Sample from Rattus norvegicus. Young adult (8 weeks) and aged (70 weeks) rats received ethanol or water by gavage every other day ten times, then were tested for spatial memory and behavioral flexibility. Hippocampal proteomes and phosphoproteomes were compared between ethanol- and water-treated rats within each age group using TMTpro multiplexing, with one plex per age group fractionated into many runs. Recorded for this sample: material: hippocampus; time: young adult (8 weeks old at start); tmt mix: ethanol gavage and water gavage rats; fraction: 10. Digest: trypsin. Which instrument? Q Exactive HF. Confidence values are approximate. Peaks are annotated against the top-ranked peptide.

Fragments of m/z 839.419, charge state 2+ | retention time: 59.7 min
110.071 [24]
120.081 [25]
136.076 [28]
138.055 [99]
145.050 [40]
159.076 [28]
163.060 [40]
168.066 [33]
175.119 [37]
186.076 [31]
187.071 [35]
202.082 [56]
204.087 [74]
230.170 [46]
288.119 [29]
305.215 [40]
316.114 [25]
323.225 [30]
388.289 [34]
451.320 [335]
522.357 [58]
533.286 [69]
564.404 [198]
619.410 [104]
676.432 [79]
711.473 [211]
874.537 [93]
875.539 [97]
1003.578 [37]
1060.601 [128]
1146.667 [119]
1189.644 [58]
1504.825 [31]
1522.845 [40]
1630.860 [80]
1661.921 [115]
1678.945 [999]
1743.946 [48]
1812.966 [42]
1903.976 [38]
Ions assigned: 451.320 [y1] | 564.404 [y2] | 711.473 [y3] | 874.537 [y4] | 1003.578 [y5] | 1060.601 [y6] | 1189.644 [y7] | 202.082 [b2] | 288.119 [int. TGE] | 316.114 [int. GEE] | 120.081 [F immonium] | 136.076 [Y immonium] | 305.215 [tag ion] | 875.539 [y4 isotope]
Best candidate: SNTGEEGEYFLK(tmtpro)
Conf.: 99%
Modifications: a TMTpro tag on K12; Molecular formula: C68[13C]7H113N15[15N]2O26; Explained intensity: 36%; Cleavages seen: 8 of 11; Protein match: NOVA alternative splicing regulator 2 (Nova2, F1M4H5); Species: Rattus norvegicus; Observed mass: 1676.823 Da; Residues the ladder does not order: S1-N2, T3-E5